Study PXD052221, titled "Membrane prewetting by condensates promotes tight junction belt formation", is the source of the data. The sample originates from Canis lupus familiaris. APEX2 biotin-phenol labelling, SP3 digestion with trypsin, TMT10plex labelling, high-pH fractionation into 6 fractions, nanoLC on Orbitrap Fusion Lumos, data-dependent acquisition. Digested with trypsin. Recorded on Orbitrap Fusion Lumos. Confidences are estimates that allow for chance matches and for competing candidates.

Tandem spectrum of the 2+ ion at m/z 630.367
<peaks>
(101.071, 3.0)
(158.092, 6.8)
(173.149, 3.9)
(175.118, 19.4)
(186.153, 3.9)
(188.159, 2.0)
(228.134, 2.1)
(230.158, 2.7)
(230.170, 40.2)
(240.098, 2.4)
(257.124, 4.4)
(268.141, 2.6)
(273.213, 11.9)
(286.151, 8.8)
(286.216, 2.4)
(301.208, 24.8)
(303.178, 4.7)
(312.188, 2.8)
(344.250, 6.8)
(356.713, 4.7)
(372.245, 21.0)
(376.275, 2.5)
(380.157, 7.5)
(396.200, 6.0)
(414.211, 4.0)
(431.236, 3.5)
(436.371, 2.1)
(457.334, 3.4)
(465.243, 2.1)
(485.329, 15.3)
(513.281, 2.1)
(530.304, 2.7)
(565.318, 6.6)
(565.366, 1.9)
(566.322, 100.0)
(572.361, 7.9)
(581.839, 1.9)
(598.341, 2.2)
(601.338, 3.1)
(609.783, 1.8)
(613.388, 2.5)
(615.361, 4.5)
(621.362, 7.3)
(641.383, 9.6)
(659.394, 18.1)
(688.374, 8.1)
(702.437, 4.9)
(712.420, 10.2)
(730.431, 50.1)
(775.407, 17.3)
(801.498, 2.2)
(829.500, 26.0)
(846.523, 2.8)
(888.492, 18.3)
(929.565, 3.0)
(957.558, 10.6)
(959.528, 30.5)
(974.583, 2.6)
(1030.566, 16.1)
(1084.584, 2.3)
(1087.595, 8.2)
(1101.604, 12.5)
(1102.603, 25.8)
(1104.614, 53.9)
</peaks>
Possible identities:
1. (+229.16)-AALSSAVQQR 99%
Elemental formula: C50[13C]4H95N16[15N]O17 | Monoisotopic mass: 1258.7196 Da | Order not shown by the fragments: none
Peak assignments: 730.43 [b6]; 230.17 [intact tag]; 959.53 [y9]; 829.50 [b7]; 301.21 [b1]; 372.25 [b2]; 175.12 [y1]; 888.49 [y8]; 659.39 [b5]; 775.41 [y7]; 485.33 [b3]; 273.21 [a1]; 957.56 [b8]; 712.42 [b6-H2O]; 641.38 [b5-H2O]; 286.15 [y2-NH3]; 688.37 [y6]; 572.36 [b4]; 621.36 [p-H2O++]; 344.25 [a2]; 158.09 [y1-NH3]; 702.44 [a6]; 303.18 [y2]; 257.12 [int(QQ)]; 414.21 [y3-NH3]; 431.24 [y3]; 457.33 [a3]; 601.34 [y5]; 929.57 [a8]; 101.07 [Imm-Q]; 530.30 [y4]; 228.13 [int(VQ)]; 513.28 [y4-NH3]